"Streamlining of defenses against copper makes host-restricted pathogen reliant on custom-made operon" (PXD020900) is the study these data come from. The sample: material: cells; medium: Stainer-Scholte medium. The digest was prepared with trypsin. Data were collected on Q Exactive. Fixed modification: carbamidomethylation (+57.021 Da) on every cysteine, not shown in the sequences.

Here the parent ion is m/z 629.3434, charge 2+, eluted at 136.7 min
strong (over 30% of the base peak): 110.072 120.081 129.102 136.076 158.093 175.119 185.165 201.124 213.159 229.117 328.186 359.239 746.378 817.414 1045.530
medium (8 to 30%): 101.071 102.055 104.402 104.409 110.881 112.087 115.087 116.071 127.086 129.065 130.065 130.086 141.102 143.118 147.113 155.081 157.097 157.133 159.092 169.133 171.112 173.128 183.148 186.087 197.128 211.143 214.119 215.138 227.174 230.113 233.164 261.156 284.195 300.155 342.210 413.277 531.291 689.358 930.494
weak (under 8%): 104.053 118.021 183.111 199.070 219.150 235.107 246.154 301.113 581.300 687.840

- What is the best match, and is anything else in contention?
  VLDIAGGTGDLAR (prob. 0.99)

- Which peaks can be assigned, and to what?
  * 175.119 = y1
* 246.154 = y2
* 359.239 = y3
* 531.291 = y5
* 689.358 = y7
* 746.378 = y8
* 817.414 = y9
* 930.494 = y10
* 1045.530 = y11
* 213.159 = b2
* 328.186 = b3
* 158.093 = y1-NH3
* 342.210 = y3-NH3
* 185.165 = a2
* 186.087 = int. AGG
* 300.155 = int. DIA
* 112.087 = Imm-R-NH3

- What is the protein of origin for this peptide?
  Ubiquinone/menaquinone biosynthesis C-methyltransferase UbiE (ubiE, Q7WF12), residues 76 to 88.

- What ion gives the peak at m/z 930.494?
  At m/z 930.494 the ion is y10, which denotes the last 10 residues (IAGGTGDLAR), charge 1+.

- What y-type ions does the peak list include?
  y1, y2, y3, y5, y7, y8, y9, y10 and y11.

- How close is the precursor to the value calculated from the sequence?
  The theoretical m/z is 629.3435, which gives an error of -0.2 ppm.